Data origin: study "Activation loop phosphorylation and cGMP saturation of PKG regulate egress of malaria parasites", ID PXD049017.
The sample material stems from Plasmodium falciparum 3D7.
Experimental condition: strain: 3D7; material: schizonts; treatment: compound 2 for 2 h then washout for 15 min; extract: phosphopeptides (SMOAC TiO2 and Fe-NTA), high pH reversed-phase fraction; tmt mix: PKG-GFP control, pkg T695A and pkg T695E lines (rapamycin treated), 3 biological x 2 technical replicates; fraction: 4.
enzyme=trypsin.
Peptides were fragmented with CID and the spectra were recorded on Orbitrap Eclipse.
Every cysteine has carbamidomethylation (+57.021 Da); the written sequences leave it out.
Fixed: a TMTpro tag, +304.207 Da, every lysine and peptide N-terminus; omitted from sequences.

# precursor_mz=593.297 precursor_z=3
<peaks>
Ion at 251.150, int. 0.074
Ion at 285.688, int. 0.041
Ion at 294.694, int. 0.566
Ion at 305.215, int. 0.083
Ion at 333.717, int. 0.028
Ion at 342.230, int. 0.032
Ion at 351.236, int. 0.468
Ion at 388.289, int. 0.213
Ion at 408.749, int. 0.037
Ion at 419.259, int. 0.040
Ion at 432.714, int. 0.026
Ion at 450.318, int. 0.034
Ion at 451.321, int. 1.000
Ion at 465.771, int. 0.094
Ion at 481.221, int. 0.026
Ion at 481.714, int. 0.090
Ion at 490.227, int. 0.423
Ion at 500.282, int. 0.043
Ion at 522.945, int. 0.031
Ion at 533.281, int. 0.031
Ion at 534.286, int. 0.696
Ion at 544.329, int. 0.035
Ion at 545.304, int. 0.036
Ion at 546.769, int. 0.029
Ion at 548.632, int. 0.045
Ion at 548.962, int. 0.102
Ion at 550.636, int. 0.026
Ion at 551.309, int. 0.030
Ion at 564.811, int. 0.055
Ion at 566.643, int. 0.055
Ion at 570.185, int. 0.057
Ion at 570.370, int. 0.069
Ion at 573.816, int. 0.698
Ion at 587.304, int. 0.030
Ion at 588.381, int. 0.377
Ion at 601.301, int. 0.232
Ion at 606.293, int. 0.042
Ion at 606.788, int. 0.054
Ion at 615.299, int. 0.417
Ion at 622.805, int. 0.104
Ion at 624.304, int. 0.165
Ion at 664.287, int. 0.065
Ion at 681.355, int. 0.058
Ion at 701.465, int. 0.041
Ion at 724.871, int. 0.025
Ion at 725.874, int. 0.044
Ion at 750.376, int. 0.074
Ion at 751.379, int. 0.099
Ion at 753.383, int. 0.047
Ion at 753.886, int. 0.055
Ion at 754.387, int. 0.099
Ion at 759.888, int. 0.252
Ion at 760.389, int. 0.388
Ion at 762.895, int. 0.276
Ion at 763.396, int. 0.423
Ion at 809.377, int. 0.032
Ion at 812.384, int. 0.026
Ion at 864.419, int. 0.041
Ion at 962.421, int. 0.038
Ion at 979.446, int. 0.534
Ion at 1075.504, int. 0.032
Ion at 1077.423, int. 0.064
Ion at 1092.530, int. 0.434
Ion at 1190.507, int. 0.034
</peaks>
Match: NDFS[Phospho]NDLHK (high, 99%)
Elemental formula: C62[13C]14H119N16[15N]4O26P
Explained intensity: 62%
Taxon: Plasmodium falciparum
Order taken from the database: none
Assigned peaks: 451.32 is y1, 588.38 is y2, 294.69 is y2 2+, 701.47 is y3, 351.24 is y3 2+, 408.75 is y4 2+, 465.77 is y5 2+, 622.81 is y7 2+, 419.26 is b1, 534.29 is b2, 681.36 is b3, 1077.42 is b6, 1190.51 is b7, 664.29 is b8 2+, 570.37 is y2-H2O, 500.28 is y6-H3PO4 2+, 573.82 is y7-H3PO4 2+, 750.38 is b4-H3PO4, 864.42 is b5-H3PO4, 979.45 is b6-H3PO4, 1092.53 is b7-H3PO4, 615.30 is b8-H3PO4 2+, 251.15 is internal-LH, 305.22 is whole tag